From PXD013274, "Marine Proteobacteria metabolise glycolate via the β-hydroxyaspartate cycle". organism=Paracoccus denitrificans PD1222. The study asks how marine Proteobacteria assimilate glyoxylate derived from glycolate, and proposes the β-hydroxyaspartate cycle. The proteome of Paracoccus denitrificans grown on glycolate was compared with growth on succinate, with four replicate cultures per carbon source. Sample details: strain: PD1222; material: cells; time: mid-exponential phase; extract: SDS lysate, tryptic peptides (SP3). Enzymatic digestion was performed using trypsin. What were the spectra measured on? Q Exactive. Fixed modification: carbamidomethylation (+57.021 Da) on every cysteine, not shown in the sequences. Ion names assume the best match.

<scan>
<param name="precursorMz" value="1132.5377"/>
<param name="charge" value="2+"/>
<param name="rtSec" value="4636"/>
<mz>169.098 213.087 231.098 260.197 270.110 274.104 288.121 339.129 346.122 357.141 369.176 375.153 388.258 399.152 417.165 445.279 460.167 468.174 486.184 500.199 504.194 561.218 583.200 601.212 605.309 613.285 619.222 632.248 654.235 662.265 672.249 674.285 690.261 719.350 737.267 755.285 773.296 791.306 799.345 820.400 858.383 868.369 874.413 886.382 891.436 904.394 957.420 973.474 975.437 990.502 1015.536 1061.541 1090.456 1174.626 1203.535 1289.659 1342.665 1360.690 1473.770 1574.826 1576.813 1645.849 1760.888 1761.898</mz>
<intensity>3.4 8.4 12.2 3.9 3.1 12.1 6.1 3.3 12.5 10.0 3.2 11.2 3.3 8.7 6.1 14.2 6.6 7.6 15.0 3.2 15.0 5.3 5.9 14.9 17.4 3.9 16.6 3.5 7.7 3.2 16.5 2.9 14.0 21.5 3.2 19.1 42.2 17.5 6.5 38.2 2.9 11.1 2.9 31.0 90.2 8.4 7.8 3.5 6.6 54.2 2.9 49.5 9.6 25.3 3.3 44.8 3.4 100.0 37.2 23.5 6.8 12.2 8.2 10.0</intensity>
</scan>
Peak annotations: {"y13+": 1360.690, "y8+": 891.436, "y9+": 990.502, "y10+": 1061.541, "y12+": 1289.659, "b8-H2O+": 773.296, "y7+": 820.400, "y14+": 1473.770, "b9-H2O+": 886.382, "y11+": 1174.626, "y15+": 1574.826, "y6+": 719.350, "b8+": 791.306, "y5+": 605.309, "b6+": 619.222, "b7-H2O+": 672.249, "b5+": 504.194, "b5-H2O+": 486.184, "b6-H2O+": 601.212, "y4+": 445.279, "b7+": 690.261, "int. TED": 346.122, "y16+": 1645.849, "int. ET": 231.098, "b3+": 274.104, "b4+": 375.153, "y17+ iso1": 1761.898, "b4-H2O+": 357.141, "b11+": 1090.456, "b9+": 904.394, "int. ET-H2O": 213.087, "y17+": 1760.888, "b10-H2O+": 957.420, "b10+": 975.437, "int. GETE": 417.165, "int. GET": 288.121, "y2+": 260.197, "y9-NH3+": 973.474, "y13-H2O+": 1342.665, "b12+": 1203.535, "y3+": 388.258, "a7+": 662.265, "int. GET-H2O": 270.110, "y8-NH3+": 874.413}
Ranked matches:
1. SGETEDATIADLAVATNCGQIK (confidence 99%)
Monoisotopic mass: 2263.0638 Da; Intensity explained: 88%; Backbone bonds with an ion: 18 of 21; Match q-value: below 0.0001; Organism: Paracoccus denitrificans; Measured neutral mass: 2263.061 Da; Order taken from the database: S1-E3, I21-K22